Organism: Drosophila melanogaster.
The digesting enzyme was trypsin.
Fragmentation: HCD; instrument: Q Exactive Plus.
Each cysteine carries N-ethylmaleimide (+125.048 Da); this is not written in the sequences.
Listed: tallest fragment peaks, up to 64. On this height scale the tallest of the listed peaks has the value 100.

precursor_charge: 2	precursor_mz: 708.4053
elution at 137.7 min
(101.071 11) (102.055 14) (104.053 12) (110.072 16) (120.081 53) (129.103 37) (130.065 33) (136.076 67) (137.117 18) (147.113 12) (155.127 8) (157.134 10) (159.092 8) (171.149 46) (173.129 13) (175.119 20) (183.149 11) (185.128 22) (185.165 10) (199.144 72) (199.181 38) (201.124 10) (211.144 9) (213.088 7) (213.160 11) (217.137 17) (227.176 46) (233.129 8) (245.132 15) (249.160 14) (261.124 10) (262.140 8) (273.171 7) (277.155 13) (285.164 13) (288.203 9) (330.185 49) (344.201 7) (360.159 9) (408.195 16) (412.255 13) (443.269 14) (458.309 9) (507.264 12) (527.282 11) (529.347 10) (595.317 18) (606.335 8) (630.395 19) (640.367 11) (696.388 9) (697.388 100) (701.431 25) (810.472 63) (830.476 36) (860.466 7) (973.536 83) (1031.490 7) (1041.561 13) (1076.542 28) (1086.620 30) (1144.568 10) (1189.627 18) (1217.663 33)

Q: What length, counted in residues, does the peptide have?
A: It contains 12 residues.

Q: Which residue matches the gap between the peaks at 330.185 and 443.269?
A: The gap amounts to 113.084; the matching residue is leucine or isoleucine (L/I) at residue mass 113.084.

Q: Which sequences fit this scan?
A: VVMLYLGLDNIR(+10) 99%

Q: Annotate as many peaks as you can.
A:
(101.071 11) [unassigned] (102.055 14) [unassigned] (104.053 12) [Imm-M] (110.072 16) [unassigned] (120.081 53) [unassigned] (129.103 37) [unassigned] (130.065 33) [unassigned] (136.076 67) [Imm-Y] (137.117 18) [unassigned] (147.113 12) [unassigned] (155.127 8) [unassigned] (157.134 10) [unassigned] (159.092 8) [unassigned] (171.149 46) [a2] (173.129 13) [unassigned] (175.119 20) [unassigned] (183.149 11) [unassigned] (185.128 22) [y1] (185.165 10) [unassigned] (199.144 72) [b2] (199.181 38) [unassigned] (201.124 10) [unassigned] (211.144 9) [unassigned] (213.088 7) [unassigned] (213.160 11) [unassigned] (217.137 17) [ML-CO internal] (227.176 46) [unassigned] (233.129 8) [unassigned] (245.132 15) [ML internal] (249.160 14) [LY-CO internal] (261.124 10) [unassigned] (262.140 8) [unassigned] (273.171 7) [unassigned] (277.155 13) [LY internal] (285.164 13) [unassigned] (288.203 9) [unassigned] (330.185 49) [b3] (344.201 7) [VML internal] (360.159 9) [unassigned] (408.195 16) [MLY internal] (412.255 13) [y3] (443.269 14) [b4] (458.309 9) [unassigned] (507.264 12) [VMLY internal] (527.282 11) [y4] (529.347 10) [unassigned] (595.317 18) [unassigned] (606.335 8) [b5] (630.395 19) [unassigned] (640.367 11) [y5] (696.388 9) [unassigned] (697.388 100) [y6] (701.431 25) [unassigned] (810.472 63) [y7] (830.476 36) [unassigned] (860.466 7) [unassigned] (973.536 83) [y8] (1031.490 7) [unassigned] (1041.561 13) [unassigned] (1076.542 28) [unassigned] (1086.620 30) [y9] (1144.568 10) [unassigned] (1189.627 18) [unassigned] (1217.663 33) [y10]

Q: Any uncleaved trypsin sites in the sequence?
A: There are none.

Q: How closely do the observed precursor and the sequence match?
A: The calculated m/z is 708.4014, so the error is +5.6 ppm.

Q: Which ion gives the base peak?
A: That's y6 at m/z 697.388, in other words the last 6 residues (GLDNIR), charge 1+.

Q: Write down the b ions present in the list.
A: b2, b3, b4 and b5.